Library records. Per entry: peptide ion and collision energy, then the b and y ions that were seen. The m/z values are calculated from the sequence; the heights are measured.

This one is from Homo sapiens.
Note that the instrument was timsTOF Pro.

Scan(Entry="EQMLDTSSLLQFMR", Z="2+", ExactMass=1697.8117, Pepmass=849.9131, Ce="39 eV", MZ=[258.108,389.149,453.228,581.286,694.370,1082.566,1246.598,1310.677], i=[367,544,1000,468,506,304,576,260], assignment=["b2","b3","y3","y4","y5","y9","b11","y11"])

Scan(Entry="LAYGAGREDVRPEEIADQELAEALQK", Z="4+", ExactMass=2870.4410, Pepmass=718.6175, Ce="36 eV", MZ=[275.171,388.255,451.253,459.293,588.335,659.372,772.379,772.456,828.921,842.425,864.439,901.499,920.476,921.953,933.442,970.010,985.982,1050.503,1207.085,1242.604], i=[531,349,432,557,438,604,573,542,464,495,458,240,713,1000,250,385,562,432,104,500], assignment=["y2","y3","y8++","y4","y5","y6","b14++","y7","b15++","y15++","b16++","y8","y16++","b17++","b9","y17++","b18++","b19++","b22++","b23++"])

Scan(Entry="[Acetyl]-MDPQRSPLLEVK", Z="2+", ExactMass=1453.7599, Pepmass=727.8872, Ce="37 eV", MZ=[246.181,375.224,488.308,698.445,757.330,785.477,967.467,1080.551,1166.689,1209.593,1281.716,1308.662], i=[754,537,351,828,530,343,1000,284,82,403,246,463], assignment=["y2","y3","y4","y6","b6","y7","b8","b9","y10","b10","y11","b11"])

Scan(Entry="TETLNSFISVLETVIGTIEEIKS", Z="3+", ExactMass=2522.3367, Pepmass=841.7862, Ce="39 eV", MZ=[234.145,332.145,445.229,476.271,605.314,646.304,718.398,793.373,876.467,989.551,1092.557,1189.667,1205.641,1534.800], i=[628,617,649,1000,840,702,574,691,649,638,298,223,670,319], assignment=["y2","b3","b4","y4","y5","b6","y6","b7","y8","y9","b10","y11","b11","b14"])

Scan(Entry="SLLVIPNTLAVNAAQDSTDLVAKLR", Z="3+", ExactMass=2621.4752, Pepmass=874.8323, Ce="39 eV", MZ=[201.123,314.207,413.276,526.360,699.488,1049.069,1155.145,1211.687,1600.865], i=[564,1000,593,300,157,721,514,493,250], assignment=["b2","b3","b4","b5","y6","y20++","y22++","y23++","y15"])

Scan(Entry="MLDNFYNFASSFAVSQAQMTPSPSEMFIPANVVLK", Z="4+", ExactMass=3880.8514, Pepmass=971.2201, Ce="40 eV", MZ=[458.334,621.270,643.414,740.466,784.333,814.939,853.551,865.463,1131.659,1138.077], i=[504,721,450,1000,342,784,694,982,585,504], assignment=["y4","b5","y6","y7","b6","y15++","y8","y16++","y10","y21++"])

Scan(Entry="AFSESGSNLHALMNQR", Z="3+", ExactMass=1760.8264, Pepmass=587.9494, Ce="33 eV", MZ=[417.220,491.766,548.261,548.788,551.252,620.814,661.345,728.852,730.335,732.382,772.368,845.902,869.441,982.525,1240.621], i=[328,444,406,395,250,333,250,444,633,522,583,1000,800,594,378], assignment=["y3","y8++","y4","y9++","b11++","y11++","y5","y13++","b14++","y6","y14++","y15++","y7","y8","y11"])

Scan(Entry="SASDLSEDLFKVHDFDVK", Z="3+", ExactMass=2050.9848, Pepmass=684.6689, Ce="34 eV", MZ=[361.135,474.219,508.277,567.801,597.288,623.304,624.343,681.856,746.378,760.362,789.894,846.436,859.431,903.949,947.465,987.526,1134.594], i=[259,571,490,422,463,422,687,551,497,361,673,708,456,884,1000,660,510], assignment=["b4","b5","y4","y9++","b11++","y5","y10++","y11++","y12++","y6","y13++","y14++","y7","y15++","y16++","y8","y9"])

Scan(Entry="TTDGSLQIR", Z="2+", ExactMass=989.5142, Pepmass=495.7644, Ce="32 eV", MZ=[288.203,416.262,529.346,616.378,673.399,788.426,889.474], i=[607,289,405,491,1000,636,191], assignment=["y2","y3","y4","y5","y6","y7","y8"])

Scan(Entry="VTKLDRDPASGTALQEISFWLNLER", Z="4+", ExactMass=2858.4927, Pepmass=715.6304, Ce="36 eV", MZ=[417.246,531.289,570.804,621.328,644.373,656.846,713.388,713.430,774.414,777.418,828.457,830.452,841.939,941.997,977.520,996.547,1016.529,1064.552,1083.579,1140.601,1177.636,1306.679,1312.686,1425.770], i=[105,1000,89,175,717,120,504,234,194,259,166,249,191,166,145,77,286,222,102,182,185,182,95,200], assignment=["y3","y4","b11++","b12++","y5","b13++","b14++","b6","y12++","b15++","b7","y6","b16++","b18++","y7","b9","y18++","y8","b10","b11","y9","y10","b13","b14"])